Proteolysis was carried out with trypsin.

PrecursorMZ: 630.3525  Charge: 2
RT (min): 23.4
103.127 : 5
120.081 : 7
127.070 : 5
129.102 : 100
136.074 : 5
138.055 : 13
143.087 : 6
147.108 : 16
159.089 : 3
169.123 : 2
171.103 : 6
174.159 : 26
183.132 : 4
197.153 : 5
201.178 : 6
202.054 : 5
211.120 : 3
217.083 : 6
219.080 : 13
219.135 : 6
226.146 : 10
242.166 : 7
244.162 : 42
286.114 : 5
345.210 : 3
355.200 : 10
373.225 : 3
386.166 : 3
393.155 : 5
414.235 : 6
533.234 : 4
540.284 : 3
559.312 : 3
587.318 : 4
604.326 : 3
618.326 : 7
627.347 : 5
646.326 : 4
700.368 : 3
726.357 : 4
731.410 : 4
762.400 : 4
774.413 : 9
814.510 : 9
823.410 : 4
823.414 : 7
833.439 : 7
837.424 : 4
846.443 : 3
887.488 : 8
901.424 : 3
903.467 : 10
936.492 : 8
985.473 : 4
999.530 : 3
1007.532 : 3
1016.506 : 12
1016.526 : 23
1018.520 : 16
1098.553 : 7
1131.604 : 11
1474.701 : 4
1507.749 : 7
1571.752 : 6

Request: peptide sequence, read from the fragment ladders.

The precursor appears at m/z 630.3525 with charge 2+; its neutral mass is 1258.690 Da.

In the y series, reading runs from the C-terminus and begins at water plus a proton (19.018):
y2 244.162: +225.144 = perhaps K + P (order unknown)
y? 762.400: +518.238 = a stretch of undetermined residues
y? 833.439: +71.039 = A
y? 1018.520: +185.081 = perhaps A + N, or G + Q (order unknown)
y? 1131.604: +113.084 = L/I
The last y ion falls 128.09 short of MH+, which corresponds to K

Take a proton (1.007) as the start and read the b series from the N-terminus:
b? 627.347: +626.340 = a stretch of undetermined residues
b? 774.413: +147.066 = F
b? 887.488: +113.075 = L/I
b? 1016.526: +129.038 = E
Interval from the last b ion to the full peptide (MH+ less H2O): 225.16 = perhaps K + P (order unknown)

Joining the ladders at b 627.347 and y 762.400: 129.04 = E

Partial sequence: KL[185.081]AEFLE[225.144]. Each L may be isoleucine.

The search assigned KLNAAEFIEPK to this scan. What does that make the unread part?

The gap of 185.081 is NA, calculated 185.080.
The gap of 225.144 is PK, calculated 225.148.
Total: 1258.692 Da calculated, 1258.690 Da from the precursor.

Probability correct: 0.99
Marked peaks: y1-H2O = 129.102, y2 = 244.162, b9 = 1016.526, y9 = 1018.520, y10 = 1131.604, y3-H2O = 355.200, b7 = 774.413, b8 = 887.488, imm F = 120.081, y7 = 833.439, b6 = 627.347, y6 = 762.400, int NAAE = 386.166